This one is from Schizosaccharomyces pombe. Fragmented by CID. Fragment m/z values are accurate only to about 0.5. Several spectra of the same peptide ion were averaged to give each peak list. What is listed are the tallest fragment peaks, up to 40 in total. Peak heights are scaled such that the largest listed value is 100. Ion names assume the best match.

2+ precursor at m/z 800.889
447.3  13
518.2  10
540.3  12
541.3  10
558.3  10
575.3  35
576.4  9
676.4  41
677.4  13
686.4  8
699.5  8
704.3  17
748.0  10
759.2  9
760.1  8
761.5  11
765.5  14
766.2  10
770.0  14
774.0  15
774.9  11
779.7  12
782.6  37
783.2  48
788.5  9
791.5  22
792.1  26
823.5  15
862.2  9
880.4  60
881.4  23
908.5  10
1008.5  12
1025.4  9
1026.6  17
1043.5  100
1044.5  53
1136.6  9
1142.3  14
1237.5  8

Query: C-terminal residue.
R (arginine).

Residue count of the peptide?
The peptide is 16 residues long.

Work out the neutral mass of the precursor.
The m/z less the proton mass (1.00728), all multiplied by 2, is 1599.763 Da.

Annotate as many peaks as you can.
447.3 [y4] | 518.2 [y5] | 575.3 [y6] | 676.4 [y7] | 823.5 [y8] | 880.4 [y9] | 1043.5 [y10] | 558.3 [b6] | 1026.6 [b10] | 540.3 [b6-H2O] | 704.3 [b7-NH3] | 908.5 [b9-NH3] | 1008.5 [b10-H2O] | 1136.6 [b12-H2O] | 792.1 [precursor-H2O(2+)] | 576.4 [y6 iso1] | 677.4 [y7 iso1] | 881.4 [y9 iso1] | 1044.5 [y10 iso1]

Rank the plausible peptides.
VSANSVYGFTGATNGR
Estimated probability: 0.99

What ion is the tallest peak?
m/z 1043.5 represents y10, namely the last 10 residues (YGFTGATNGR), charge 1+.

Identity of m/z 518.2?
At m/z 518.2 the ion is y5, which denotes the last 5 residues (ATNGR), charge 1+.

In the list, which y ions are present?
y4, y5, y6, y7, y8, y9 and y10.

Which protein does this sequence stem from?
DNA polymerase delta catalytic subunit (pol3, P30316), residues 681 to 696.